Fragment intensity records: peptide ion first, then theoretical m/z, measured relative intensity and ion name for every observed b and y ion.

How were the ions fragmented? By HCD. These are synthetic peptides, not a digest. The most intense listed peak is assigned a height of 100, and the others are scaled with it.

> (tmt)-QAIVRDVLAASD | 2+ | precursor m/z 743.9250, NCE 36
134.04; 10% y1 | 221.08; 55% y2 | 292.11; 9% y3 | 358.23; 53% b1 | 363.15; 4% y4 |
429.27; 31% b2 | 456.78; 95% b6(2+) | 506.31; 31% b7(2+) | 542.35; 46% b3 | 562.85; 64% b8(2+) |
598.37; 100% b9(2+) | 633.89; 87% b10(2+) | 641.42; 31% b4 | 677.41; 50% b11(2+) | 846.43; 6% y8 |
912.55; 7% b6 | 945.50; 12% y9 | 1011.61; 6% b7 | 1058.58; 8% y10 | 1124.70; 8% b8 |
1129.62; 26% y11 | 1195.74; 7% b9 | 1266.77; 4% b10

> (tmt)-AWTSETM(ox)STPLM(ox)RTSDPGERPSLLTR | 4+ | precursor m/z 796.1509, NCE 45
175.12; 19% y1 | 276.17; 2% y2 | 301.21; 17% b1 | 389.25; 1% y3 | 421.76; 5% y7(2+) |
487.29; 9% b2 | 502.33; 1% y4 | 514.80; 1% y9(2+) | 563.32; 100% y10(2+) | 588.33; 8% b3 |
589.37; 3% y5 | 675.37; 8% b4 | 686.42; 22% y6 | 804.41; 9% b5 | 905.46; 6% b6

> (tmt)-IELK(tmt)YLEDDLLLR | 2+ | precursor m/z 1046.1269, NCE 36
175.12; 45% y1 | 288.20; 7% y2 | 343.25; 22% b1 | 401.29; 7% y3 | 472.30; 28% b2 |
514.37; 100% y4 | 585.38; 10% b3 | 609.90; 5% b6(2+) | 629.40; 72% y5 | 674.42; 7% b7(2+) |
731.93; 9% b8(2+) | 744.43; 21% y6 | 753.94; 7% y10(2+) | 789.45; 55% b9(2+) | 810.48; 18% y11(2+) |
845.99; 34% b10(2+) | 873.47; 8% y7 | 875.00; 9% y12(2+) | 902.53; 24% b11(2+) | 942.64; 23% b4 |
959.07; 14% b12(2+) | 986.55; 9% y8 | 1105.70; 11% b5 | 1149.61; 23% y9 | 1218.79; 9% b6 |
1347.83; 11% b7 | 1462.86; 29% b8 | 1506.87; 11% y10 | 1577.88; 31% b9 | 1619.96; 8% y11 |
1690.97; 6% b10 | 1749.00; 11% y12 | 1804.05; 5% b11 | 1917.13; 8% b12

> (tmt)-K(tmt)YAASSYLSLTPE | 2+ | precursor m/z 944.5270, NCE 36
148.06; 4% y1 | 245.11; 100% y2 | 346.16; 14% y3 | 533.82; 49% b6(2+) | 587.43; 10% b1 |
615.35; 74% b7(2+) | 671.89; 62% b8(2+) | 715.41; 75% b9(2+) | 750.49; 5% b2 | 771.95; 6% b10(2+) |
821.53; 7% b3 | 822.47; 4% b11(2+) | 892.57; 8% b4 | 979.60; 5% b5 | 1066.63; 8% b6 |
1229.69; 8% b7 | 1342.78; 5% b8 | 1429.81; 4% b9 | 1542.89; 1% b10

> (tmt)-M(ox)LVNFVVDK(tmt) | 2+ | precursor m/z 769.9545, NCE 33
376.28; 100% y1 | 377.21; 22% b1 | 490.29; 16% b2 | 491.30; 23% y2 | 589.36; 16% b3 |
590.37; 25% y3 | 689.44; 20% y4 | 703.40; 26% b4 | 836.51; 11% y5 | 850.47; 8% b5 |
949.54; 10% b6 | 950.55; 30% y6 | 1048.61; 5% b7 | 1049.62; 15% y7 | 1162.70; 10% y8 |
1163.63; 14% b8

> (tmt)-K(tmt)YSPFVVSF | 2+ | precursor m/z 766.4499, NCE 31
166.09; 3% y1 | 253.12; 7% y2 | 352.19; 1% y3 | 541.33; 58% b5(2+) | 587.43; 3% b1 |
590.86; 100% b6(2+) | 640.39; 64% b7(2+) | 683.91; 25% b8(2+) | 695.38; 1% y6 | 750.49; 3% b2 |
837.52; 7% b3 | 1081.64; 8% b5 | 1180.71; 10% b6 | 1279.78; 4% b7

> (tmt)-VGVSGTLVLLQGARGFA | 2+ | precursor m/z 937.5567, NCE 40
237.12; 5% y2 | 329.24; 75% b1 | 386.26; 100% b2 | 450.25; 9% y4 | 485.33; 50% b3 |
521.28; 9% y5 | 572.36; 22% b4 | 578.30; 20% y6 | 629.38; 22% b5 | 706.36; 13% y7 |
730.43; 56% b6 | 790.99; 8% b14(2+) | 819.45; 15% y8 | 843.51; 74% b7 | 932.53; 20% y9 |
942.58; 67% b8 | 1031.60; 16% y10 | 1055.67; 31% b9 | 1144.68; 14% y11 | 1168.75; 9% b10 |
1245.73; 5% y12 | 1296.81; 4% b11 | 1302.75; 18% y13 | 1389.78; 36% y14 | 1488.85; 6% y15 |
1545.87; 39% y16

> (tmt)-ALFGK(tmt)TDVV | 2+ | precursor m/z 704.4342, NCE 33
301.21; 12% b1 | 414.29; 10% b2 | 488.32; 5% b5(2+) | 538.85; 4% b6(2+) | 561.36; 5% b3 |
596.36; 100% b7(2+) | 618.38; 1% b4 | 645.89; 22% b8(2+) | 790.49; 1% y5 | 847.51; 6% y6 |
994.58; 6% y7 | 1107.66; 5% y8

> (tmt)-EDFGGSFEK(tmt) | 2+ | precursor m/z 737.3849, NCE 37
359.21; 29% b1 | 376.28; 41% y1 | 474.24; 100% b2 | 505.32; 15% y2 | 621.31; 18% b3 |
652.39; 15% y3 | 678.33; 14% b4 | 735.35; 14% b5 | 739.42; 13% y4 | 796.44; 14% y5 |
822.38; 24% b6 | 853.46; 26% y6 | 969.45; 13% b7 | 1000.53; 41% y7 | 1098.49; 21% b8 |
1115.56; 18% y8